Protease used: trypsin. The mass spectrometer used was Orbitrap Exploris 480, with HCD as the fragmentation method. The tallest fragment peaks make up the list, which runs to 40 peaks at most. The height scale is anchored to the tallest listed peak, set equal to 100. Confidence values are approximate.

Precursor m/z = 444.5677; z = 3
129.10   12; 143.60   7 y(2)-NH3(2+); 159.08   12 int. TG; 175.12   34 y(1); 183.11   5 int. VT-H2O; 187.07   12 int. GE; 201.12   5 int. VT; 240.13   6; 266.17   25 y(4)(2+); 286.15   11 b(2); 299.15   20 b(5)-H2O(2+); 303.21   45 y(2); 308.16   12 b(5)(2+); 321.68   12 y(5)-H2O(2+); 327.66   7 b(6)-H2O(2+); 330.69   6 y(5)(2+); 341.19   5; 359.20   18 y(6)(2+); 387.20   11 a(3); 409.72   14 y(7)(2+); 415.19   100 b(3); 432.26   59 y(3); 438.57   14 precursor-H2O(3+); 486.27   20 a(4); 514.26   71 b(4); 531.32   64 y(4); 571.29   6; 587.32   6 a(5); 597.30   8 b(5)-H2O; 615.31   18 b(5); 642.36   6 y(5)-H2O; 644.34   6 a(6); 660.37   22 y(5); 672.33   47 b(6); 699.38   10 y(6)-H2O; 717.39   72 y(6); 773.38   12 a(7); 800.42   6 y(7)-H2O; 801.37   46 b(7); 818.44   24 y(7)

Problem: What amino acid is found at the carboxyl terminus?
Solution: Arginine, i.e. R.

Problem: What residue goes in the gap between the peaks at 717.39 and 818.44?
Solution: Peak-to-peak difference 101.05; matches threonine (T), residue mass 101.05.

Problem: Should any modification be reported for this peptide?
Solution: No modifications to list.

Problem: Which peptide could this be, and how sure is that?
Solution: REEVTGEVEKR [99%]